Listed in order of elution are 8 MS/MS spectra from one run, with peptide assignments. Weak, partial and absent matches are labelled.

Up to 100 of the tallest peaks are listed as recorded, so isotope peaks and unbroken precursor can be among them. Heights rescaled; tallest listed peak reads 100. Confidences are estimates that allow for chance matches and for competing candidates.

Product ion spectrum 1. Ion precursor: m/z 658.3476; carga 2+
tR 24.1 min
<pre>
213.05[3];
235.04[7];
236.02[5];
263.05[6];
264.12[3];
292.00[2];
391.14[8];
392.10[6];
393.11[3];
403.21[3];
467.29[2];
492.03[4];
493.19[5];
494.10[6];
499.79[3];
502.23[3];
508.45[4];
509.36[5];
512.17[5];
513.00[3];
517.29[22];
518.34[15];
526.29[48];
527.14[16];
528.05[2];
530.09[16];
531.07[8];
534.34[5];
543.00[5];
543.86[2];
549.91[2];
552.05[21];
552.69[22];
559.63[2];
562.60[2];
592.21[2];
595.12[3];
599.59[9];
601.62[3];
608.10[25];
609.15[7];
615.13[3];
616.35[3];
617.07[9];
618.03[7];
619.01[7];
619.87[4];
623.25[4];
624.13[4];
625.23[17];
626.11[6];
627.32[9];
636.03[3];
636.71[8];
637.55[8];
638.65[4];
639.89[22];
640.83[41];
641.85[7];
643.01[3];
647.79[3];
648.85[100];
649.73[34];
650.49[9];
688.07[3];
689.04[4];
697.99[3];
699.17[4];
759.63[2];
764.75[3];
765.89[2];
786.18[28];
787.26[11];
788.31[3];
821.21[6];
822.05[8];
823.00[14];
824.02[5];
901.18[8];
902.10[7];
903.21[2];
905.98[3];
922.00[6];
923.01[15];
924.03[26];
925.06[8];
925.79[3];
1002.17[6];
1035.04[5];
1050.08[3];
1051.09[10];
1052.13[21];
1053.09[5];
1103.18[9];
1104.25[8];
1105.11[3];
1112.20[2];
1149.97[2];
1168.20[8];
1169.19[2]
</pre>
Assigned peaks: 213.05 b2, 512.17 b5-H2O, 530.09 b5, 552.05 y11++, 627.32 b6, 648.85 prec-H2O++, 786.18 y8, 787.26 y8 iso1, 901.18 y9, 1103.18 y11, 1104.25 y11 iso1
Peptide: VLTTDPASQQAGK, probability 0.99

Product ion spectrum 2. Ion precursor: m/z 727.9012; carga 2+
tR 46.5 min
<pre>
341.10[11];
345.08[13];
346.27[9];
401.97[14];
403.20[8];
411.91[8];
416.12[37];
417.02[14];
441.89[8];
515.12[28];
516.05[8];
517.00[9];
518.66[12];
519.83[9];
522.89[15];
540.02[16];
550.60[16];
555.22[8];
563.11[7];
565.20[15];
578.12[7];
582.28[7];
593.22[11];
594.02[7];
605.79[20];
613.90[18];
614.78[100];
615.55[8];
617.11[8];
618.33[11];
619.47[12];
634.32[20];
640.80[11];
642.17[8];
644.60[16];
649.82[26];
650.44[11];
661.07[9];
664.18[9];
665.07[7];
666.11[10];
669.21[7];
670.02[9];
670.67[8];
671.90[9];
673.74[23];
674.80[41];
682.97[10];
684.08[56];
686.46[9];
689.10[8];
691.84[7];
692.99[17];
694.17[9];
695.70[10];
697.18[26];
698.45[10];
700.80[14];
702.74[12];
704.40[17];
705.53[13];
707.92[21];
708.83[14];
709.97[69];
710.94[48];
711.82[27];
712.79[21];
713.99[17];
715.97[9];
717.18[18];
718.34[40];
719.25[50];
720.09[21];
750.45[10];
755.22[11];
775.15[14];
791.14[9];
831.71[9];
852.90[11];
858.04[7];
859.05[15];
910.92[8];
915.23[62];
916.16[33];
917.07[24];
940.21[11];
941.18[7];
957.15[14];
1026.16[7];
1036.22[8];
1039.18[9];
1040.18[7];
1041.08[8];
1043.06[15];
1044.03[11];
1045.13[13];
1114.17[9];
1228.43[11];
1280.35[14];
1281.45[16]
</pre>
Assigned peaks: 341.10 b3, 345.08 y3, 411.91 b4, 416.12 y4, 417.02 y4 iso1, 515.12 y5, 516.05 y5 iso1, 540.02 b5, 614.78 y12++, 915.23 y9, 916.16 y9 iso1, 940.21 b9, 941.18 b9 iso1, 1228.43 y12
Peptide: LINAQGEDVVAGIR, probability 0.99

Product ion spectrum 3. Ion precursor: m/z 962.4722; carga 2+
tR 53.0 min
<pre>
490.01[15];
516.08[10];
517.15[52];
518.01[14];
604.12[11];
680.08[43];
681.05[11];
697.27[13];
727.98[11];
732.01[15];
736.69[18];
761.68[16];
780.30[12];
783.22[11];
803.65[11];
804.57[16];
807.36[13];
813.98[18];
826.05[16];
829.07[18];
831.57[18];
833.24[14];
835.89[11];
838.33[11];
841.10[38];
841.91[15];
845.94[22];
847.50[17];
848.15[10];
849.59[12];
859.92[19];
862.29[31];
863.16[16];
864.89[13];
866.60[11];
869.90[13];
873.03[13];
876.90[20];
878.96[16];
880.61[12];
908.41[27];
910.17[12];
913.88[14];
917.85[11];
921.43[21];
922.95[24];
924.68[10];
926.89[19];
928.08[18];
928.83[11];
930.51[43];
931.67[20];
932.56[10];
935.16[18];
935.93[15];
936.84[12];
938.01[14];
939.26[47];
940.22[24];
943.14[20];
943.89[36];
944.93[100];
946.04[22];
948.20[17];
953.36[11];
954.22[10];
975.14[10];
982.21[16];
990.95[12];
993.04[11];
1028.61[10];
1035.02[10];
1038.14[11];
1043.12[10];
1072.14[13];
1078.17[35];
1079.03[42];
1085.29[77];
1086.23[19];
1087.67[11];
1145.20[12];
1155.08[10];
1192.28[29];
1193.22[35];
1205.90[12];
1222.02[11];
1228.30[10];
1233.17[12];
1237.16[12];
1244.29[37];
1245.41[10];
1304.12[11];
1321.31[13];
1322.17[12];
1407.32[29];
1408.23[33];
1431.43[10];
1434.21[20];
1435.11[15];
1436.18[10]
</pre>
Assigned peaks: 490.01 b5, 517.15 y5, 518.01 y5 iso1, 680.08 y6, 681.05 y6 iso1, 732.01 b7, 829.07 b8-NH3, 943.14 b9, 953.36 prec-H2O++, 1078.17 y10, 1145.20 b11, 1192.28 y11, 1244.29 b12, 1245.41 b12 iso1, 1321.31 y12, 1322.17 y12 iso1, 1407.32 b13, 1434.21 y13, 1435.11 y13 iso1
Peptide: VYGAVLENPSDVYPN(deam)ASK, probability 0.90

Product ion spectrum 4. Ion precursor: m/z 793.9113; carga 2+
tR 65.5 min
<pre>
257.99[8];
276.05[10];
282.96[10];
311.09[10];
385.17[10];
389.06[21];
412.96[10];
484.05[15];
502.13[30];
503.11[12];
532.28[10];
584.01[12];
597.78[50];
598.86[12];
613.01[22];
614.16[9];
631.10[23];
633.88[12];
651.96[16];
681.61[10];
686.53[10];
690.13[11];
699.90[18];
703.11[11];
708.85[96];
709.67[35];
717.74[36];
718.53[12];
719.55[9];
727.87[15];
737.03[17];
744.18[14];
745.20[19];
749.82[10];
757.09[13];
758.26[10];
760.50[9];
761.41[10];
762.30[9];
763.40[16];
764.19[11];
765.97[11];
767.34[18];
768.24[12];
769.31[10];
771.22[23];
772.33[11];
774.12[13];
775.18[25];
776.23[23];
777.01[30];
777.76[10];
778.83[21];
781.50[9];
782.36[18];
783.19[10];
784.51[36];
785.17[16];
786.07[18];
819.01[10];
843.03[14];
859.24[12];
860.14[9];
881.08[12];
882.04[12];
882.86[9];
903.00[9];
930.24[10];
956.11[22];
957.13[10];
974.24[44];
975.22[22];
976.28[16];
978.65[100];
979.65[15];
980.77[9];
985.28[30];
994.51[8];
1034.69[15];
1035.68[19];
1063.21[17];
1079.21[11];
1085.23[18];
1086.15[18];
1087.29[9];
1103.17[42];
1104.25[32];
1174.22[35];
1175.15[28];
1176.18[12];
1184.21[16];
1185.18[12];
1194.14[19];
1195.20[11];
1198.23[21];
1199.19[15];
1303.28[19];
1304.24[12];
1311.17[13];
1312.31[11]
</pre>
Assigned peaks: 276.05 y2, 389.06 y3, 412.96 b4, 484.05 b5, 502.13 y4, 503.11 y4 iso1, 613.01 b6, 614.16 b6 iso1, 631.10 y5, 708.85 y12++, 744.18 y6, 784.51 prec-H2O++, 843.03 b8, 859.24 y7, 860.14 y7 iso1, 956.11 b9, 957.13 b9 iso1, 974.24 y8, 975.22 y8 iso1, 1085.23 b10, 1103.17 y9, 1104.25 y9 iso1, 1174.22 y10, 1175.15 y10 iso1, 1198.23 b11, 1199.19 b11 iso1, 1303.28 y11, 1304.24 y11 iso1
Peptide: AVLEAEDDLELLEK, probability 0.99

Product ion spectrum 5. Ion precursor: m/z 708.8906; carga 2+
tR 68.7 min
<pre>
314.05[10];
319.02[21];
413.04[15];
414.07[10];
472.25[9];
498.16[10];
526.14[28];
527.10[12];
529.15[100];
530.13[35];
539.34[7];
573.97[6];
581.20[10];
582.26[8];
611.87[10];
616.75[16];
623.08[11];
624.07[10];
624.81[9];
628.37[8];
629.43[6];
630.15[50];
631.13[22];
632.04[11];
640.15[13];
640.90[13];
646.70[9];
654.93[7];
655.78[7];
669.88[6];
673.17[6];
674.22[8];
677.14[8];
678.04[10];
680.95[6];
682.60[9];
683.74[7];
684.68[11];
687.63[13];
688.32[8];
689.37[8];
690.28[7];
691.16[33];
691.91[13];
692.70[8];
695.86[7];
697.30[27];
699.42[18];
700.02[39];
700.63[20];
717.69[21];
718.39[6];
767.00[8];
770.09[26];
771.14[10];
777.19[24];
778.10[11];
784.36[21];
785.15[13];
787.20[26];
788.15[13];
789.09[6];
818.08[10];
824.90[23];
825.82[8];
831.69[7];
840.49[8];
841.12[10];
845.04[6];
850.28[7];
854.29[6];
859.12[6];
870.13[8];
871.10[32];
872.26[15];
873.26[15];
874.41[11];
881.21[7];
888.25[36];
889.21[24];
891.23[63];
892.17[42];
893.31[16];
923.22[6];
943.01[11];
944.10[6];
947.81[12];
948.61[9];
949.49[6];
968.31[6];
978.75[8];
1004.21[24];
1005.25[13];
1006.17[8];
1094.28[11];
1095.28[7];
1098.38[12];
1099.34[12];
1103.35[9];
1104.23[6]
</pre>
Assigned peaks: 314.05 b3, 319.02 y3, 413.04 b4, 498.16 a5, 526.14 b5, 527.10 b5 iso1, 529.15 y5, 530.13 y5 iso1, 616.75 y11++, 630.15 y6, 631.13 y6 iso1, 640.15 b6, 673.17 y12++, 700.02 prec-H2O++, 777.19 y7, 778.10 y7 iso1, 787.20 b7, 788.15 b7 iso1, 888.25 b8, 889.21 b8 iso1, 891.23 y8, 892.17 y8 iso1, 968.31 b9-NH3, 1004.21 y9, 1005.25 y9 iso1, 1098.38 b10, 1103.35 y10, 1104.23 y10 iso1
Peptide: ALEVLNFTPLN(deam)GK, probability 0.90

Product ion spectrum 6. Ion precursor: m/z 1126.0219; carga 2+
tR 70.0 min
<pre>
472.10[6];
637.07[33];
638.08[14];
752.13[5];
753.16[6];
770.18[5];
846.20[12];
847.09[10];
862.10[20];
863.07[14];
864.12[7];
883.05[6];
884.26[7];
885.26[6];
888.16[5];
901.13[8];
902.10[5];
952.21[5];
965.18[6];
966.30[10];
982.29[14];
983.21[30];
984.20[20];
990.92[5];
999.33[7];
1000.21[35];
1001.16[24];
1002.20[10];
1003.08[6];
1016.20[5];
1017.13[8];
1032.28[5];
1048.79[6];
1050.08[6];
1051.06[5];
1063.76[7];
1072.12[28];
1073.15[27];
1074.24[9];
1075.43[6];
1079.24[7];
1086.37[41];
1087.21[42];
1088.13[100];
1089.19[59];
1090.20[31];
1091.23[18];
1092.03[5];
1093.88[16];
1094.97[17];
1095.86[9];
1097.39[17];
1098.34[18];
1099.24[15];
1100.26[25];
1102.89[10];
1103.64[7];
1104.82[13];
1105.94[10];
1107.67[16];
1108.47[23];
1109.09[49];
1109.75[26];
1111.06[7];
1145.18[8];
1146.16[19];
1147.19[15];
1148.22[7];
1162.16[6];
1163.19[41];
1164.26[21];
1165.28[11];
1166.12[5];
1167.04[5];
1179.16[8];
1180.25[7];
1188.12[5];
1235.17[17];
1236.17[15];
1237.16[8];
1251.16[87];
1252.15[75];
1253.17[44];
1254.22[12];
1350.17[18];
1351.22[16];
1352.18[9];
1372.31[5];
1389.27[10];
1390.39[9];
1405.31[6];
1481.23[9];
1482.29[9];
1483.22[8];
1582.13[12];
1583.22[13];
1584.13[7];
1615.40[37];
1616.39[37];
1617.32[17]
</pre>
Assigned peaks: 752.13 b7-H2O, 753.16 b7-NH3, 770.18 b7, 862.10 y6, 883.05 b8-H2O, 884.26 b8-NH3, 901.13 b8, 902.10 b8 iso1, 982.29 b9-H2O, 983.21 b9-NH3, 984.20 b9-NH3 iso1, 1000.21 b9, 1001.16 b9 iso1, 1088.13 y8, 1089.19 y8 iso1, 1145.18 b10-H2O, 1146.16 b10-NH3, 1147.19 b10-NH3 iso1, 1163.19 b10, 1164.26 b10 iso1, 1251.16 y9, 1252.15 y9 iso1, 1350.17 y10, 1351.22 y10 iso1, 1372.31 b12-NH3, 1389.27 b12, 1390.39 b12 iso1, 1481.23 y11, 1482.29 y11 iso1
Peptide: LNNIEVSMVYPEPWC(cam)M(ox)PR, probability 0.45

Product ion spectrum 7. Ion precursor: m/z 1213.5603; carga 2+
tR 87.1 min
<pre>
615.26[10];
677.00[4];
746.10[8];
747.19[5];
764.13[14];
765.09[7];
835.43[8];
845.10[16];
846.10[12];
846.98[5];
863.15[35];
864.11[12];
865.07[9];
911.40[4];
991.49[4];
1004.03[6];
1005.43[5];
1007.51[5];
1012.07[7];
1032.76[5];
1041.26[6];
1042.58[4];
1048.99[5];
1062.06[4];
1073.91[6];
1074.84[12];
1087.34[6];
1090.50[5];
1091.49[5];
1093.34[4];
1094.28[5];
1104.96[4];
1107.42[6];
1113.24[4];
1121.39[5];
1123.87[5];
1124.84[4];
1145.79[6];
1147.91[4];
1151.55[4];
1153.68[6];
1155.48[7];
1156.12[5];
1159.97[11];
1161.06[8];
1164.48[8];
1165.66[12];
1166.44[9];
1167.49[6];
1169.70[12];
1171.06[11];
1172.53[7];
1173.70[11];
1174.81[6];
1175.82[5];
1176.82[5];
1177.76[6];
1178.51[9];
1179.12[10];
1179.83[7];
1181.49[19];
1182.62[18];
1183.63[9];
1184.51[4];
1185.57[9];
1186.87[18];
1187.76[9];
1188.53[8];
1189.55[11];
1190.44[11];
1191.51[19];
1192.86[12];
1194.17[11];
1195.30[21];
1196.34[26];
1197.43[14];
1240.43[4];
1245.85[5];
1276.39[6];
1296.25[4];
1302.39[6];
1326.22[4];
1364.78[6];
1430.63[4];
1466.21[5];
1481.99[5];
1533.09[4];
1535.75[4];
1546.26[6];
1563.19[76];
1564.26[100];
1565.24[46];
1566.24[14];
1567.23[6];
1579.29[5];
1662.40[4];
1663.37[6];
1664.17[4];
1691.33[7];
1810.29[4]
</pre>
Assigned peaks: 746.10 b7-H2O, 747.19 b7-H2O iso1, 764.13 b7, 765.09 b7 iso1, 845.10 b8-H2O, 863.15 b8, 864.11 b8 iso1, 1563.19 y12, 1662.40 y13
Peptide: GMVSELFVPYMDPTESWYFK, probability 0.20; else EDDATTMVVAMATSKNVDDTRR, probability 0.10
Different peptides fit this precursor.

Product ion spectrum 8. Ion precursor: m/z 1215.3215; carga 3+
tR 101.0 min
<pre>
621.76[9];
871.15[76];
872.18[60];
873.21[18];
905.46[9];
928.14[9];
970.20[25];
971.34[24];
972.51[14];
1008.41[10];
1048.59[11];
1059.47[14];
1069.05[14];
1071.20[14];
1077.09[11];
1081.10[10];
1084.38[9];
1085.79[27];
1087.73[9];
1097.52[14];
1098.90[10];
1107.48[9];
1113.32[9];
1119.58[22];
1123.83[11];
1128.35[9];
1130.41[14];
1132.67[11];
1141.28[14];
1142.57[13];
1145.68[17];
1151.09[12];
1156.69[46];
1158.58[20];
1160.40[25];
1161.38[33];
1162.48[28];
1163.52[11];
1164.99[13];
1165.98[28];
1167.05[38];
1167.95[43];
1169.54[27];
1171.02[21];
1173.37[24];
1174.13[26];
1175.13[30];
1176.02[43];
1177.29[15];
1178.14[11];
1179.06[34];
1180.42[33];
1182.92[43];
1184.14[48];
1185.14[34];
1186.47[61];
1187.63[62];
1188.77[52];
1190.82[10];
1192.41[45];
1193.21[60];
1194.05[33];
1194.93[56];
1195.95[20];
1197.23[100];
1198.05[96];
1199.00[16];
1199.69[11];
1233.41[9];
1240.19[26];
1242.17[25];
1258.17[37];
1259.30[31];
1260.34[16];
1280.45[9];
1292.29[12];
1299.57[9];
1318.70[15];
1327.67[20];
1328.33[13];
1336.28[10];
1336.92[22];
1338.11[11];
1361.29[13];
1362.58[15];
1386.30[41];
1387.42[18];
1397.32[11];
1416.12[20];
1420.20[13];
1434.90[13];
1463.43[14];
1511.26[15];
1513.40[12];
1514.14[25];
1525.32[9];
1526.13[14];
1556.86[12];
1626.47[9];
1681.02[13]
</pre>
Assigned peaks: 1192.41 y24++, 1242.17 y25++, 1280.45 b25++, 1299.57 y13, 1336.92 b26++, 1386.30 b27++, 1434.90 b28++, 1463.43 b29++
Peptide: STLASEGWDVIVPGIAYGTVVQVESIVPGSLPSSVK via the M+2 peak, probability 0.40

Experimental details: Proteins were subjected to digestion with trypsin. These are CID spectra. Fragment m/z values are accurate only to about 0.5.